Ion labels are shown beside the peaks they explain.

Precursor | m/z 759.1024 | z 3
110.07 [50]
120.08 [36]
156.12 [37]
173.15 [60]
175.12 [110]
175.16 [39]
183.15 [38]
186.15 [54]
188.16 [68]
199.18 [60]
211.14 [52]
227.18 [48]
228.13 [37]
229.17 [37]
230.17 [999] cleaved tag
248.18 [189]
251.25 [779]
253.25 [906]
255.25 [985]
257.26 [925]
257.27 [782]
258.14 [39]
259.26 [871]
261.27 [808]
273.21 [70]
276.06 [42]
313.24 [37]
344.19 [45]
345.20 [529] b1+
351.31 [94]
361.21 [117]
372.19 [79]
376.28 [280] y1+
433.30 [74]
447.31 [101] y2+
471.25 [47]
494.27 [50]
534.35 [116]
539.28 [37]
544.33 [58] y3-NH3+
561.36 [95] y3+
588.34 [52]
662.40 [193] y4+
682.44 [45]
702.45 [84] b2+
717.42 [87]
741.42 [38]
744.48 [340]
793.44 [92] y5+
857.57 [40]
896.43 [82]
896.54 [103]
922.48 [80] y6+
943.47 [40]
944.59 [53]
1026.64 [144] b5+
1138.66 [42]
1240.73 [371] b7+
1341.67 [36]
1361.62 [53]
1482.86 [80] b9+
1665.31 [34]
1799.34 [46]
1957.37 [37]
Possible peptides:
1. [TMT6plex]-N[Deamidated]K[TMT6plex]PINVDIEMTNAK[TMT6plex] (99%)
Molecular formula: C91[13C]12H174N21[15N]3O30S | Calculated monoisotopic mass: 2274.2862 Da | Backbone bonds with an ion: 10 of 13 | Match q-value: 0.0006 | From protein: Vitellinogen open beta-sheet domain-containing protein (MGAL_10B011716, A0A8B6HL13) | Protein positions: 1467-1480 | Taxon: Mytilus galloprovincialis

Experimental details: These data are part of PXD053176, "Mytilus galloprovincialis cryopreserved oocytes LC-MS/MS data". Derived from Mytilus galloprovincialis. Sample details: material: oocytes; multiplexed conditions: seawater control, DMSO 1.5 M, ethylene glycol 1.5 M, each cryoprotectant with flash freezing or monitored slow freezing; fraction: 4. Proteolytic enzyme: trypsin. Instrument = LTQ Orbitrap Elite.